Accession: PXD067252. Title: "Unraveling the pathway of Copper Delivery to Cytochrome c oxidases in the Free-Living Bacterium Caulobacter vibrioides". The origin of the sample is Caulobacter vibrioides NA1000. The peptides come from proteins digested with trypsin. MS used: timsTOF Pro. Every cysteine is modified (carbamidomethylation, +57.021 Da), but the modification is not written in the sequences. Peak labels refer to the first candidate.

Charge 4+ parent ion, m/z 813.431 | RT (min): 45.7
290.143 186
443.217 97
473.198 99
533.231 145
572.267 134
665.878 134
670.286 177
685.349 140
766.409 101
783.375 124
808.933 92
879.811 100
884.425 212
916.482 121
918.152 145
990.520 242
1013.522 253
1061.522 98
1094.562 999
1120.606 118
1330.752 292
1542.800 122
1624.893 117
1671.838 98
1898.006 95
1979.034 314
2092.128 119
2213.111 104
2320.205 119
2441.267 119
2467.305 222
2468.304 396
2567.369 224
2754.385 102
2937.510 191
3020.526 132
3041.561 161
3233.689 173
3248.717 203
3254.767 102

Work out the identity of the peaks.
[(290.143, "y2 +DR"), (533.231, "y5 +GAD"), (670.286, "y6 +H"), (783.375, "y7 +L"), (884.425, "y8 +T"), (1094.562, "y10 +PI"), (766.409, "y15^2"), (916.482, "y18^2 +DGK"), (1979.034, "y19 +F"), (2092.128, "y20 +L"), (2320.205, "y22 +EV"), (2467.305, "y23 +F"), (879.811, "y25^3 +AV"), (918.152, "y26^3 +D"), (2937.510, "y28 +GQ"), (1013.522, "y29^3 +T"), (685.349, "b7"), (2468.304, "b24"), (3020.526, "y29-H2O"), (1898.006, "b18-H2O"), (808.933, "prec-H2O^4")]

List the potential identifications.
IVTGQDAVFEVLFDGKPVAGLPITLHGADDR [99%]

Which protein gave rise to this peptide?
ABC transporter, periplasmic component (CCNA_02275, A0A0H3C9E9), residues 172 to 202.

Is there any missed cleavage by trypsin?
Count: 0.

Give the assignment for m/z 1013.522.
The peak at m/z 1013.522 is assigned to y29^3, which represents the last 29 residues (TGQDAVFEVLFDGKPVAGLPITLHGADDR), charge 3+.

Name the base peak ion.
You are looking at y10 at m/z 1094.562, which corresponds to the last 10 residues (PITLHGADDR), charge 1+.